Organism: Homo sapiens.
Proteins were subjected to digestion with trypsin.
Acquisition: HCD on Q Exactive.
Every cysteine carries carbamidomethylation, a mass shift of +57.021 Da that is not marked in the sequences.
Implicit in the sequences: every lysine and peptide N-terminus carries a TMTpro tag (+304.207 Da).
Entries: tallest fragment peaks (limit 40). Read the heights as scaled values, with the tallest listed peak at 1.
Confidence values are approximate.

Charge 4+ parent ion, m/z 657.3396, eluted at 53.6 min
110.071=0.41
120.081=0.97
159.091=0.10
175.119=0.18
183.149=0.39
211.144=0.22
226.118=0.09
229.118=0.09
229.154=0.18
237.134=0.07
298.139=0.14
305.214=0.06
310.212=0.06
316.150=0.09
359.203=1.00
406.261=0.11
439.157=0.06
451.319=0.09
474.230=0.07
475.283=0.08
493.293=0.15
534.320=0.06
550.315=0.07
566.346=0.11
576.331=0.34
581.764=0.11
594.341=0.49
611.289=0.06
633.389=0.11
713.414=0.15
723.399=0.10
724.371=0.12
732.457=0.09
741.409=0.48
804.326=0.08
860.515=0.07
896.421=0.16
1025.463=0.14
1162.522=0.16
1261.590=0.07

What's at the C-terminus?
Arginine, i.e. R.

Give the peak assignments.
175.119 y1 +R
359.203 y3 +PS
474.230 y4 +D
611.289 y5 +H
724.371 y6 +L
896.421 y8 +GD
1025.463 y9 +E
1162.522 y10 +H
581.764 y10^2+
1261.590 y11 +V
406.261 b1 +T
493.293 b2 +S
594.341 b3 +T
741.409 b4 +F
475.283 b2-H2O
576.331 b3-H2O
723.399 b4-H2O
566.346 a3
713.414 a4
183.149 PI-CO internal
211.144 PI internal
229.118 VE internal
237.134 VH internal
298.139 VES-H2O internal
310.212 PIV internal
316.150 VES internal
439.157 HEGD internal
110.071 Imm-H
120.081 Imm-F
305.214 intact tag

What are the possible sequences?
TSTFPIVESVVHEGDLHDPSR (prob. 0.99)

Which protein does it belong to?
Protein AHNAK2 (AHNAK2, Q8IVF2), residues 4662 to 4682.

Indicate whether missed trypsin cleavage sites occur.
Missed sites: 0.